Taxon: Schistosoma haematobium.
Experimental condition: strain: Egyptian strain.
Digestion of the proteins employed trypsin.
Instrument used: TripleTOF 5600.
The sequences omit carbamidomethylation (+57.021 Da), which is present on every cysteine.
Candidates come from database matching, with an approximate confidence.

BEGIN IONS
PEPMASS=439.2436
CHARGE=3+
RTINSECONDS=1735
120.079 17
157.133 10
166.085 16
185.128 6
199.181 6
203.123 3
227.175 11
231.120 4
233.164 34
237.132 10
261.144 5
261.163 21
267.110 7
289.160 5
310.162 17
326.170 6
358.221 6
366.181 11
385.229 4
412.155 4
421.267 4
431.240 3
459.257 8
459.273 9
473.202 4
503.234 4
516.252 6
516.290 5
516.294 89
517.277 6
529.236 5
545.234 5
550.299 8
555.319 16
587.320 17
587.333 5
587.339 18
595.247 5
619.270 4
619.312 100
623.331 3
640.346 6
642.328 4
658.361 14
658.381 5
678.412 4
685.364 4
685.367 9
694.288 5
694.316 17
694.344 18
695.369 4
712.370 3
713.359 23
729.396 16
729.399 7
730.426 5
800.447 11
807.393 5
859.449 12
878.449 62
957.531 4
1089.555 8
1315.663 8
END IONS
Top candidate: ILMVSNAAGGLNR [0.99]
PTMs: none | Precursor error: +0.9 ppm | Intensity explained: 17% | Cleavages seen: 8 of 12 | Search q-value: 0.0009 | Stretches of unproven order: S5-N6, G10-L11, N12-R13
Interpreted peaks: 199.181 (a2) | 227.175 (b2) | 289.160 (y2) | 358.221 (b3) | 459.273 (y4) | 516.290 (y5) | 587.320 (y6) | 640.346 (b6-H2O) | 658.361 (b6) | 712.370 (b7-NH3) | 729.396 (b7) | 800.447 (b8) | 859.449 (y9) | 1089.555 (y11)